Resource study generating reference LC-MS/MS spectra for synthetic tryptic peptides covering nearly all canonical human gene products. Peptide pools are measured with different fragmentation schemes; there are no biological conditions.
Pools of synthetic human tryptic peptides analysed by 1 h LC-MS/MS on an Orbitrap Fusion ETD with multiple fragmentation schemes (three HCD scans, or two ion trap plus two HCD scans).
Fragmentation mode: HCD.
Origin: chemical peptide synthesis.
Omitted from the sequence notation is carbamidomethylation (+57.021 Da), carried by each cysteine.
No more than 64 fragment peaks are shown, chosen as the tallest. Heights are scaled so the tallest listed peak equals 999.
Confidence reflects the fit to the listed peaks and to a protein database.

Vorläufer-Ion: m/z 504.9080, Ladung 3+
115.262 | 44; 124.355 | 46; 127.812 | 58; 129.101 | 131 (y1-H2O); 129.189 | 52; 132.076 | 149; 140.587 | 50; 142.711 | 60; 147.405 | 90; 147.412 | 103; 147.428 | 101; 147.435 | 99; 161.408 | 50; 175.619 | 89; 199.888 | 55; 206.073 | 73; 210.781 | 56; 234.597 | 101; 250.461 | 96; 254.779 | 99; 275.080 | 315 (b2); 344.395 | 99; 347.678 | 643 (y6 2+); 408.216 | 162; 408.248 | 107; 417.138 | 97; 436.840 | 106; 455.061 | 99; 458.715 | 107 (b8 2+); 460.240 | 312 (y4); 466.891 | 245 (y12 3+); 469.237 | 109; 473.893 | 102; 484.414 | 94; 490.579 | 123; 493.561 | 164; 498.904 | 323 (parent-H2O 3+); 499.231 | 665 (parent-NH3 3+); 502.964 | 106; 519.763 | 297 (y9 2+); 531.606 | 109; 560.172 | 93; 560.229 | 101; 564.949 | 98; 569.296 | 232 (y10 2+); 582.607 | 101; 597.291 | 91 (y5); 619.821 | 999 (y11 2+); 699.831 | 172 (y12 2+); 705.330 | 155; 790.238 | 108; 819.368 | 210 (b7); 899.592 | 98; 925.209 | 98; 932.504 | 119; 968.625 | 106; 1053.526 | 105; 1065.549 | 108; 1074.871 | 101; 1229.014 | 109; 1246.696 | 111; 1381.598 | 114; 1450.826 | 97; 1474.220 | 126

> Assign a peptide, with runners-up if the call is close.
NCTVSKEPHPSEK (confident, 99%)